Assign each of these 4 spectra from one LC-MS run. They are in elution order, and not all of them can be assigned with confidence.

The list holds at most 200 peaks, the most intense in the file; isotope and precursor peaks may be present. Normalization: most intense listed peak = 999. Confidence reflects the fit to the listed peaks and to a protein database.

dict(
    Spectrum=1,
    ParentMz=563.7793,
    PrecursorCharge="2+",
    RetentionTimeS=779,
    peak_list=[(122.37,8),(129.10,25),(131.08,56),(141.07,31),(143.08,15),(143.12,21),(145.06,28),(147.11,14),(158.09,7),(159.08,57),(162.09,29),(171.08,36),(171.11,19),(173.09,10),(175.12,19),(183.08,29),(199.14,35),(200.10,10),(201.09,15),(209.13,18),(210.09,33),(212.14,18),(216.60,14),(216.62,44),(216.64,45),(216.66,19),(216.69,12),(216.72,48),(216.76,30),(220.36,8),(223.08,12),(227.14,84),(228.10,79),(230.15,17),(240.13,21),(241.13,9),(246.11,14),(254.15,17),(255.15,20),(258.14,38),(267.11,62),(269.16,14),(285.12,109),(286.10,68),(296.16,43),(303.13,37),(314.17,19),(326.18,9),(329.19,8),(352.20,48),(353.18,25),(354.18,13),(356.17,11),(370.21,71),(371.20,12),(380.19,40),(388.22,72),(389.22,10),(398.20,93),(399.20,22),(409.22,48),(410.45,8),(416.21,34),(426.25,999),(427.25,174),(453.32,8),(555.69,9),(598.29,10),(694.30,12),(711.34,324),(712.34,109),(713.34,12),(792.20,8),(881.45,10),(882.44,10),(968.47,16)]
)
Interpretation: GTSGLP[+15.9949]GDPGPR (confidence 0.70); alternatively anything else (confidence 0.30)
Fragment matches:
m/z 131.08: a2
m/z 141.07: b2-H2O
m/z 143.08: int P[+15.9949]G-CO
m/z 143.12: int GL-CO
m/z 145.06: int SG
m/z 158.09: y1-NH3
m/z 159.08: b2
m/z 171.08: int P[+15.9949]G
m/z 171.11: int GL
m/z 175.12: y1
m/z 199.14: int LP[+15.9949]-CO
m/z 227.14: int LP[+15.9949]
m/z 228.10: b3-H2O
m/z 240.13: int SGL-H2O
m/z 246.11: b3
m/z 255.15: y2-NH3
m/z 258.14: int SGL
m/z 285.12: b4-H2O
m/z 286.10: int P[+15.9949]GD
m/z 303.13: b4
m/z 356.17: y7++
m/z 388.22: a5
m/z 389.22: a5 iso1
m/z 398.20: b5-H2O
m/z 399.20: b5-H2O iso1
m/z 409.22: y4-NH3
m/z 416.21: b5
m/z 426.25: y4
m/z 427.25: y4 iso1
m/z 598.29: y6
m/z 711.34: y7
m/z 712.34: y7 iso1
m/z 713.34: y7 iso2
m/z 881.45: y9

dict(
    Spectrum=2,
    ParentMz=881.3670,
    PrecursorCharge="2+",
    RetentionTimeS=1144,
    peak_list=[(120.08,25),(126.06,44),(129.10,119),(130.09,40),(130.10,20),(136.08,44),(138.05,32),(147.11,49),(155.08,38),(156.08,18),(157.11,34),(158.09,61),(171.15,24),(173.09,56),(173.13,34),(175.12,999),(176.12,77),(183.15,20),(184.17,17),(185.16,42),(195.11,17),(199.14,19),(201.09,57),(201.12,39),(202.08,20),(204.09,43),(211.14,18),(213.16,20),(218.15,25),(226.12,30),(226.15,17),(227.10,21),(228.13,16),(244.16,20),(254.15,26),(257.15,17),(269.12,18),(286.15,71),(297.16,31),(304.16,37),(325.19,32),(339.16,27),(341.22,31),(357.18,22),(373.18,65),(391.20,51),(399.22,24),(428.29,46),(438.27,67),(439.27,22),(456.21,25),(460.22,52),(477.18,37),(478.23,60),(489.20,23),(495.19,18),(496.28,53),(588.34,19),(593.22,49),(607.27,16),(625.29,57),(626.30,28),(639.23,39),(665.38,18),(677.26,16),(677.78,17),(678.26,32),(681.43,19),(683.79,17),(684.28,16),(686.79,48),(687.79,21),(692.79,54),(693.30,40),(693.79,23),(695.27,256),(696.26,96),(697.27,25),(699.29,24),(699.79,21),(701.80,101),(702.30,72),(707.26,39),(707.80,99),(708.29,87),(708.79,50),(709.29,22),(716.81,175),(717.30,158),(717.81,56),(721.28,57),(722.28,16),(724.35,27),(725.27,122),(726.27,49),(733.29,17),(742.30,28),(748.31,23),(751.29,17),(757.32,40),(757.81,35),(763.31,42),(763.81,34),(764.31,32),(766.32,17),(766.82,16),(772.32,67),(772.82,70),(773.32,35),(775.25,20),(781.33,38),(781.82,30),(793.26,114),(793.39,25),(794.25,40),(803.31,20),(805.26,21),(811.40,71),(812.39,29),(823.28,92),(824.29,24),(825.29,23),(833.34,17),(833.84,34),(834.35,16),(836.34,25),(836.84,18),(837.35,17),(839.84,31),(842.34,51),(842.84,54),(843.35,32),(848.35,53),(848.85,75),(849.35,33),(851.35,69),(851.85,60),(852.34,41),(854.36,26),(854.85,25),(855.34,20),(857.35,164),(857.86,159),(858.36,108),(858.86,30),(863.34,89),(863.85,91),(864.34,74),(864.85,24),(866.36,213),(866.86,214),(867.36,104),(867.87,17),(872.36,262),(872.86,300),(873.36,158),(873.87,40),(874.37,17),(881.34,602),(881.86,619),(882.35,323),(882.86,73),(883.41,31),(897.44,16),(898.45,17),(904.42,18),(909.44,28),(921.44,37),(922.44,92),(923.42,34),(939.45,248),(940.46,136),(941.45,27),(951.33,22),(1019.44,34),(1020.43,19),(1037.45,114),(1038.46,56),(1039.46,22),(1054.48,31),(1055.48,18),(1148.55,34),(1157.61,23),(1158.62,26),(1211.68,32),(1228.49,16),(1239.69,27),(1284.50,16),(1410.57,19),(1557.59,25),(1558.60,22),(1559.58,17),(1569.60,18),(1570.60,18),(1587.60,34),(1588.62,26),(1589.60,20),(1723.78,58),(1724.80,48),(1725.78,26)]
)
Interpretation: AEEPGVSDQSVFSSER and a calcium ion in place of two protons (+37.947 Da), position not fixed by the fragments (confidence 0.90)
Fragment matches:
m/z 120.08: imm F
m/z 155.08: int PG
m/z 157.11: y1-H2O
m/z 158.09: y1-NH3
m/z 173.09: a2
m/z 175.12: y1
m/z 176.12: y1 iso1
m/z 201.09: b2
m/z 254.15: int PGV
m/z 286.15: y2-H2O
m/z 304.16: y2
m/z 373.18: y3-H2O
m/z 391.20: y3
m/z 456.21: int PGVSD
m/z 460.22: y4-H2O
m/z 478.23: y4
m/z 607.27: y5-H2O
m/z 625.29: y5
m/z 626.30: y5 iso1
m/z 724.35: y6
m/z 772.32: y14-H2O++
m/z 772.82: y14-NH3++
m/z 773.32: y14-NH3++ iso1
m/z 781.33: y14++
m/z 781.82: y14++ iso1
m/z 793.39: y7-H2O
m/z 805.26: b8-H2O
m/z 811.40: y7
m/z 812.39: y7 iso1
m/z 823.28: b8
m/z 824.29: b8 iso1
m/z 825.29: b8 iso2
m/z 872.36: prec-H2O++
m/z 872.86: prec-H2O++ iso1
m/z 873.36: prec-H2O++ iso2
m/z 873.87: prec-H2O++ iso3
m/z 921.44: y8-H2O
m/z 922.44: y8-NH3
m/z 939.45: y8
m/z 940.46: y8 iso1
m/z 941.45: y8 iso2
m/z 951.33: b9
m/z 1037.45: y9-NH3
m/z 1038.46: y9-NH3 iso1
m/z 1039.46: y9-NH3 iso2
m/z 1054.48: y9
m/z 1055.48: y9 iso1
m/z 1284.50: b12
m/z 1569.60: b15-H2O
m/z 1570.60: b15-H2O iso1
m/z 1587.60: b15
m/z 1588.62: b15 iso1

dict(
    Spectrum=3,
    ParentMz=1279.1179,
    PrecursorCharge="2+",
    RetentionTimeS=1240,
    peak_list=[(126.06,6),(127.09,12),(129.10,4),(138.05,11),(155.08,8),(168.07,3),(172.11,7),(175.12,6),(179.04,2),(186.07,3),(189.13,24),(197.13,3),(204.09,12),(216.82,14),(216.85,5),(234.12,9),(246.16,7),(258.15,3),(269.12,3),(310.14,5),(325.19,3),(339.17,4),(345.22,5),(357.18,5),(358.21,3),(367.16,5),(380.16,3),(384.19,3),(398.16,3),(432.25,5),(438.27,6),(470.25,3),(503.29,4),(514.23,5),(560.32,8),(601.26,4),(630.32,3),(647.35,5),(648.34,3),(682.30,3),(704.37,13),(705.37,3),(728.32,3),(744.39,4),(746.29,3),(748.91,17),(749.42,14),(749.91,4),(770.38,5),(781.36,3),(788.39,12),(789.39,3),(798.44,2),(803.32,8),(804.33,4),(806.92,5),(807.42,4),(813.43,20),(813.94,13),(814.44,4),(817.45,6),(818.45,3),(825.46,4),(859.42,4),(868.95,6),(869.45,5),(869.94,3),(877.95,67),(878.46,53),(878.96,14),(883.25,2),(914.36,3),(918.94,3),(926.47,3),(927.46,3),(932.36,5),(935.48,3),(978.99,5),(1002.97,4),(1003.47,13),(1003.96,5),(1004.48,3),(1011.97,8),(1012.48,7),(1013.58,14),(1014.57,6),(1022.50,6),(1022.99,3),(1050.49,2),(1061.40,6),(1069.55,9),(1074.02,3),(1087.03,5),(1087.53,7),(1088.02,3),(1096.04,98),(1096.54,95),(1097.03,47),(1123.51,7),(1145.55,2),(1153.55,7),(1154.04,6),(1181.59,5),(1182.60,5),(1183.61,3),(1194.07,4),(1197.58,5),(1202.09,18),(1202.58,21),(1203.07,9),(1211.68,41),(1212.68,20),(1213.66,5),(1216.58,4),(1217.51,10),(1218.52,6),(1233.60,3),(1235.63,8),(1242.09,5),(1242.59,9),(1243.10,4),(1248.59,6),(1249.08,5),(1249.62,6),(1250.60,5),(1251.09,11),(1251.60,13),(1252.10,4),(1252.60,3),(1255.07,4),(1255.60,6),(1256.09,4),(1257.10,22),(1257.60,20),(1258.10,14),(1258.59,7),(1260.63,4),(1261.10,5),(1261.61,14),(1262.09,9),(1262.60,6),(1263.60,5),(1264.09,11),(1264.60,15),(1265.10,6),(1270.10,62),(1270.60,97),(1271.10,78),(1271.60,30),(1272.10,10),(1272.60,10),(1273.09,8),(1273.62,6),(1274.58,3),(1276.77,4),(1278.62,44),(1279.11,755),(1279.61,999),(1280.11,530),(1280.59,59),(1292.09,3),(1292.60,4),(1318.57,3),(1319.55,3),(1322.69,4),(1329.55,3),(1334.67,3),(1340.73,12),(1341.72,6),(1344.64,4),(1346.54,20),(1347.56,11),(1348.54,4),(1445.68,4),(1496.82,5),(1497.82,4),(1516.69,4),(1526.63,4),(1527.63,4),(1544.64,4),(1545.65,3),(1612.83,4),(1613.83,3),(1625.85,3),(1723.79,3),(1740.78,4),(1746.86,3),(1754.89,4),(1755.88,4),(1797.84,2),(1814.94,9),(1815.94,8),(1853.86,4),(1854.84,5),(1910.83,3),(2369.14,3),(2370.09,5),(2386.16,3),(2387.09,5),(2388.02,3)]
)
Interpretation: GPPDFSSDEEREPTPVLGSGASVGR[+14.0157] (confidence 0.90)
Fragment matches:
m/z 127.09: a2
m/z 155.08: b2
m/z 172.11: y1-NH3
m/z 189.13: y1
m/z 197.13: int PV
m/z 234.12: b3-H2O
m/z 246.16: y2
m/z 258.15: int LGS
m/z 310.14: int PPD
m/z 339.17: a4
m/z 345.22: y3
m/z 367.16: b4
m/z 432.25: y4
m/z 503.29: y5
m/z 514.23: b5
m/z 560.32: y6
m/z 601.26: b6
m/z 630.32: y7-NH3
m/z 647.35: y7
m/z 704.37: y8
m/z 705.37: y8 iso1
m/z 748.91: y15++
m/z 749.42: y15++ iso1
m/z 803.32: b8
m/z 804.33: b8 iso1
m/z 813.43: y16++
m/z 813.94: y16++ iso1
m/z 814.44: y16++ iso2
m/z 817.45: y9
m/z 818.45: y9 iso1
m/z 868.95: y17-H2O++
m/z 869.45: y17-H2O++ iso1
m/z 877.95: y17++
m/z 878.46: y17++ iso1
m/z 878.96: y17++ iso2
m/z 914.36: b9-H2O
m/z 926.47: y18-H2O++
m/z 932.36: b9
m/z 935.48: y18++
m/z 978.99: y19++
m/z 1013.58: y11
m/z 1014.57: y11 iso1
m/z 1022.50: y20++
m/z 1022.99: y20++ iso1
m/z 1061.40: b10
m/z 1087.03: y21-H2O++
m/z 1087.53: y21-H2O++ iso1
m/z 1088.02: y21-H2O++ iso2
m/z 1096.04: y21++
m/z 1096.54: y21++ iso1
m/z 1097.03: y21++ iso2
m/z 1153.55: y22++
m/z 1154.04: y22++ iso1
m/z 1202.09: y23++
m/z 1202.58: y23++ iso1
m/z 1203.07: y23++ iso2
m/z 1211.68: y13
m/z 1212.68: y13 iso1
m/z 1217.51: b11
m/z 1218.52: b11 iso1
m/z 1242.09: y24-NH3++
m/z 1242.59: y24-NH3++ iso1
m/z 1243.10: y24-NH3++ iso2
m/z 1250.60: y24++
m/z 1251.09: y24++ iso1
m/z 1251.60: y24++ iso2
m/z 1252.10: y24++ iso3
m/z 1270.10: prec-H2O++
m/z 1270.60: prec-H2O++ iso1
m/z 1271.10: prec-H2O++ iso2
m/z 1271.60: prec-H2O++ iso3
m/z 1279.11: prec++
m/z 1279.61: prec++ iso1
m/z 1280.11: prec++ iso2
m/z 1322.69: y14-H2O
m/z 1340.73: y14
m/z 1346.54: b12
m/z 1347.56: b12 iso1
m/z 1496.82: y15
m/z 1497.82: y15 iso1
m/z 1526.63: b14-H2O
m/z 1527.63: b14-H2O iso1
m/z 1544.64: b14
m/z 1545.65: b14 iso1
m/z 1625.85: y16
m/z 1740.78: b16
m/z 1754.89: y17
m/z 1755.88: y17 iso1
m/z 1853.86: b17

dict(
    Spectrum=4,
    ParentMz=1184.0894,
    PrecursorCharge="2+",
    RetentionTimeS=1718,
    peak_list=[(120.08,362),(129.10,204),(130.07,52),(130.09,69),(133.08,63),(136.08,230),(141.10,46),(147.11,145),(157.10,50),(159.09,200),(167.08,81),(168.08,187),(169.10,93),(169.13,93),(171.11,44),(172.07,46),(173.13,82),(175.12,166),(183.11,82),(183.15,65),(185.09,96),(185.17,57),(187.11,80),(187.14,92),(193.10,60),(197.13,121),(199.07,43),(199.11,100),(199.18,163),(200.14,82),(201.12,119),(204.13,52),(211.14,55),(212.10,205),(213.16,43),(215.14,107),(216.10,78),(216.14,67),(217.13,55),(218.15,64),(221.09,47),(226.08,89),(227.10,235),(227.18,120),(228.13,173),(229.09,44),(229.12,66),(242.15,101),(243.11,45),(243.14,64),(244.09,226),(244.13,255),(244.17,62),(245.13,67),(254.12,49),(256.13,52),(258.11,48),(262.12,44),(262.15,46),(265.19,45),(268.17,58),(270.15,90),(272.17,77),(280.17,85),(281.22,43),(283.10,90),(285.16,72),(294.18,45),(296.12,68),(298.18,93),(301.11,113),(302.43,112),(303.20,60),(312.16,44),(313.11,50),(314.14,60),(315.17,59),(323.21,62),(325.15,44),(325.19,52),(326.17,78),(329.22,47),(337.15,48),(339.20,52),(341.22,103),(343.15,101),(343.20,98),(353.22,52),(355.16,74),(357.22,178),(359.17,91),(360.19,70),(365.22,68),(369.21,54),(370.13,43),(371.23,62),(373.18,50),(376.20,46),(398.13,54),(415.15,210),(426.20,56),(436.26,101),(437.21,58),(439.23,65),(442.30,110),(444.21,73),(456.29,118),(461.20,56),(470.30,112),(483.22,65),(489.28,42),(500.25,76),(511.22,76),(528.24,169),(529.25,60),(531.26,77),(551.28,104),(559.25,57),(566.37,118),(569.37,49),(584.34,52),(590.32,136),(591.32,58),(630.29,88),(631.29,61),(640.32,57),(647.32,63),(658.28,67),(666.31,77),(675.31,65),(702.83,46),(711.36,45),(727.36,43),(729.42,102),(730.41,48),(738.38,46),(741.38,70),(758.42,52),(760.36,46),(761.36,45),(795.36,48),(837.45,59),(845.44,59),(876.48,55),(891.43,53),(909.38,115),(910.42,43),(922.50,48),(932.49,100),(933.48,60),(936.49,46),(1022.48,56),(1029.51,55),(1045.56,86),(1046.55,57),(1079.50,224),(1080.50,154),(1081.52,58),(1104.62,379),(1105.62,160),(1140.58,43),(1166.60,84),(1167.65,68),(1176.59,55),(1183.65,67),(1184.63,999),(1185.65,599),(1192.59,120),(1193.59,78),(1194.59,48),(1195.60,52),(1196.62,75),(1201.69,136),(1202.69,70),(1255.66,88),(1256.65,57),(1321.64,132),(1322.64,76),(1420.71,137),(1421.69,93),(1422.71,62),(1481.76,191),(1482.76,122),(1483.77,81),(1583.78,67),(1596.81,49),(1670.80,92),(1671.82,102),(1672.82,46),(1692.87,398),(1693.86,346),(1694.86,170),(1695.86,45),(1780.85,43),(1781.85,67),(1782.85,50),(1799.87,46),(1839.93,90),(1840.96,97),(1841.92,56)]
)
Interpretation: NEGNIFPNPEATFVK[+27.9949]EITYR (confidence 0.35); alternatively anything else (confidence 0.65)
Fragment matches:
m/z 120.08: imm F
m/z 136.08: imm Y
m/z 175.12: y1
m/z 216.10: a2
m/z 226.08: b2-H2O
m/z 244.09: b2
m/z 283.10: b3-H2O
m/z 285.16: int GNI
m/z 301.11: b3
m/z 359.17: int FPN
m/z 398.13: b4-NH3
m/z 415.15: b4
m/z 439.23: y3
m/z 500.25: a5
m/z 511.22: b5-NH3
m/z 528.24: b5
m/z 529.25: b5 iso1
m/z 658.28: b6-NH3
m/z 675.31: b6
m/z 741.38: y12++
m/z 837.45: y6
m/z 1255.66: y10
m/z 1481.76: y12
m/z 1482.76: y12 iso1
m/z 1483.77: y12 iso2
m/z 1692.87: y14
m/z 1693.86: y14 iso1
m/z 1694.86: y14 iso2
m/z 1695.86: y14 iso3
m/z 1839.93: y15

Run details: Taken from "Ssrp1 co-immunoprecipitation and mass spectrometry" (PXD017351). The biological source of the sample is Mus musculus. The sample: strain: E14 embryonic stem cells; material: cells; treatment: bait: 3HA-Ssrp1; extract: anti-HA immunoprecipitation. Cleavage enzyme: trypsin. Instrument used: Q Exactive. Fragmentation used: HCD.